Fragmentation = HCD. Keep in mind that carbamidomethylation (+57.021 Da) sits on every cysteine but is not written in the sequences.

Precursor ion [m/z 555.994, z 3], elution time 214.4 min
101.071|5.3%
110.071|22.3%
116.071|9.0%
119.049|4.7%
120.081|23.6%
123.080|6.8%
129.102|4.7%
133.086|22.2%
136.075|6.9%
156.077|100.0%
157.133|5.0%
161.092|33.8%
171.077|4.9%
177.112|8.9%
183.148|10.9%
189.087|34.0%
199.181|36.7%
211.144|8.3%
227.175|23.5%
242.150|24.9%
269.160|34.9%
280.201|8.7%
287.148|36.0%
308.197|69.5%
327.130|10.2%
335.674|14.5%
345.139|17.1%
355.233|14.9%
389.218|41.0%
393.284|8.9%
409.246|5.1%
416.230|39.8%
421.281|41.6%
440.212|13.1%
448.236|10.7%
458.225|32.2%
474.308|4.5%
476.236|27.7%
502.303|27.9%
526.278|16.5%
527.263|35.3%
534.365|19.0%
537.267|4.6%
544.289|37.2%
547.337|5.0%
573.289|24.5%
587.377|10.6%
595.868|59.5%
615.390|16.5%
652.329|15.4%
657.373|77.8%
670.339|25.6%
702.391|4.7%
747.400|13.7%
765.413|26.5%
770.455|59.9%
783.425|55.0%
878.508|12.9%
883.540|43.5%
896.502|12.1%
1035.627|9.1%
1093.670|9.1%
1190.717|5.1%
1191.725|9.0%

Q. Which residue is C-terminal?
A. Histidine, i.e. H.

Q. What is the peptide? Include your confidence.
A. TSSSIPPIILLQFLH (confident, 99%)

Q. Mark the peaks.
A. 101.071 [immonium Q] | 110.071 [immonium H] | 120.081 [immonium F] | 156.077 [y1] | 161.092 [a2] | 171.077 [b2-H2O] | 183.148 [int(IP-CO)] | 189.087 [b2] | 199.181 [int(II-CO)] | 211.144 [int(IP)] | 227.175 [int(II)] | 242.150 [int(LQ)] | 269.160 [y2] | 308.197 [int(IPP)] | 345.139 [b4-H2O] | 355.233 [int(LLQ)] | 389.218 [int(LQF)] | 416.230 [y3] | 421.281 [int(IPPI)] | 458.225 [b5-H2O] | 476.236 [b5] | 502.303 [int(LLQF)] | 526.278 [y4-H2O] | 527.263 [y4-NH3] | 534.365 [int(PPIIL)] | 544.289 [y4] | 547.337 [y9^2] | 573.289 [b6] | 595.868 [y10^2] | 652.329 [b7-H2O] | 657.373 [y5] | 670.339 [b7] | 765.413 [b8-H2O] | 770.455 [y6] | 783.425 [b8] | 883.540 [y7] | 896.502 [b9] | 1093.670 [y9]

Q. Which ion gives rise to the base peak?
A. m/z 156.077 represents y1, namely the last residue (H), charge 1+.

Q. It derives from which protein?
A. Ubiquitin carboxyl-terminal hydrolase 14 (USP14, P54578), residues 166 to 180.

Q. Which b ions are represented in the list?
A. b2, b5, b6, b7, b8 and b9.